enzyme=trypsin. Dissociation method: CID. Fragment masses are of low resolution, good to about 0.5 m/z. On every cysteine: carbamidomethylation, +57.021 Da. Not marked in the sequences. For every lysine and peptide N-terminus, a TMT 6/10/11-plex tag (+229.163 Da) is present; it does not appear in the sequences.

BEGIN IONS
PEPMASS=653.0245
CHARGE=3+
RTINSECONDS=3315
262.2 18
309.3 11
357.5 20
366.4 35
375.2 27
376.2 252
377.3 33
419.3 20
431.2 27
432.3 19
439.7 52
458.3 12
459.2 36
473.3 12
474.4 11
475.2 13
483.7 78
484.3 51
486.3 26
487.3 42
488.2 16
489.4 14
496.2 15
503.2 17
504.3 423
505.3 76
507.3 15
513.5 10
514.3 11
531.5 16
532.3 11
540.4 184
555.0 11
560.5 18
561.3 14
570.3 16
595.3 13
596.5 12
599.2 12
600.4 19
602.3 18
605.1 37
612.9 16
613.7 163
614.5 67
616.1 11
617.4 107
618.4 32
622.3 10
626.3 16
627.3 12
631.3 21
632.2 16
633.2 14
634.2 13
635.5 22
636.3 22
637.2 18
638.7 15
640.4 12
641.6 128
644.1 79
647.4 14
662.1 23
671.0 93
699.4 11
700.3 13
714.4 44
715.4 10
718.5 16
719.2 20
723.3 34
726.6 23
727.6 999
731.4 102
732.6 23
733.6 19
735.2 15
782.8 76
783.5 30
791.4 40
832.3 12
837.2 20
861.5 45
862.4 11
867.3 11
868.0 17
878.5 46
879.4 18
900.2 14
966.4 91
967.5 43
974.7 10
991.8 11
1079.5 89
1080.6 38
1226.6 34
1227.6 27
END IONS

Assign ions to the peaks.
366.4	y4^2
376.2	y1
377.3	y1 M+1
439.7	y5^2
483.7	b6^2
486.3	y2-18
504.3	y2
505.3	y2 M+1
540.4	b7^2
613.7	b8^2
617.4	y3
618.4	y3 M+1
671.0	b9^2
714.4	y4-17
715.4	y4-17 M+1
723.3	b4
727.6	b10^2
731.4	y4
791.4	b11^2
861.5	y5-17
862.4	y5-17 M+1
878.5	y5
879.4	y5 M+1
966.4	b6
967.5	b6 M+1
1079.5	b7
1080.6	b7 M+1
1226.6	b8
1227.6	b8 M+1

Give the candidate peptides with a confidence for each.
AMYQNELFNLQK
Estimated confidence: near certain

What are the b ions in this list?
b4, b6, b7, b8, b9, b10 and b11.

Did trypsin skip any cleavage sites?
Zero missed sites.